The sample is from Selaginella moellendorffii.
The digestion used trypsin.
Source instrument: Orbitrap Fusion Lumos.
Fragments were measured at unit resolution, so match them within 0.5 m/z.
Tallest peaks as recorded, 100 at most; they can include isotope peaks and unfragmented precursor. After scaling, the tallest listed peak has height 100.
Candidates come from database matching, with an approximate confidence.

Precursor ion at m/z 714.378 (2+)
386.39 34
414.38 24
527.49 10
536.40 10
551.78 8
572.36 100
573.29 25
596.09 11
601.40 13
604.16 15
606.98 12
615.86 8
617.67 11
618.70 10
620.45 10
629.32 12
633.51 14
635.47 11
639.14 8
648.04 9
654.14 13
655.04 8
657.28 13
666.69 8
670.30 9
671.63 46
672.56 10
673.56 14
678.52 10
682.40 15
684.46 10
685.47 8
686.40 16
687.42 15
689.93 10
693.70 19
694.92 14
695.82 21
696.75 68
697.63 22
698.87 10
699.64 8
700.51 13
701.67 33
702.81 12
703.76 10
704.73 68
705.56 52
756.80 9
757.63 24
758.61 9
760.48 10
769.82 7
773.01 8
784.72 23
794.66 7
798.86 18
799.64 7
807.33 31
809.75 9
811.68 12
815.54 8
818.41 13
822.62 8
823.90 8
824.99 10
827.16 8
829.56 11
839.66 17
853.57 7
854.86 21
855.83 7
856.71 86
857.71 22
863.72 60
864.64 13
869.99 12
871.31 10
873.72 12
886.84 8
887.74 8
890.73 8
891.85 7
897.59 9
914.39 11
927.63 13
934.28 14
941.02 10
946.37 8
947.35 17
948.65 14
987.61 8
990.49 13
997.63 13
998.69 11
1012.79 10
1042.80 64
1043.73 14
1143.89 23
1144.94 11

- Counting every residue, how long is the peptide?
  12 amino acid residues.

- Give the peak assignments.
  y(3)+ (386.39); y(4)+ or y(9)++ (572.36); y(5)+ (671.63); y(5)+ 13C (672.56); b(7)+ (757.63); b(7)+ 13C (758.61); y(6)+ (784.72); b(8)-NH3+ (839.66); b(8)+ (856.71); b(8)+ 13C (857.71); y(8)+ (1012.79); b(9)+ (1042.80); b(9)+ 13C (1043.73); y(9)+ (1143.89); y(9)+ 13C (1144.94)

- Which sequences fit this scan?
  NAVMDLLVWPNR
ID confidence: firm

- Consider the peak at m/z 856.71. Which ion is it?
  m/z 856.71 = b(8)+; the first 8 residues (NAVMDLLV), charge 1+.

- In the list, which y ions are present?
  y3, y5, y6, y8 and y9.

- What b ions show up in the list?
  b7, b8 and b9.

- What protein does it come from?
  Integral membrane single C2 domain protein (NTMC2T2.3_1, D8RTE8), residues 274 to 285; number of other genes with the same peptide: 1.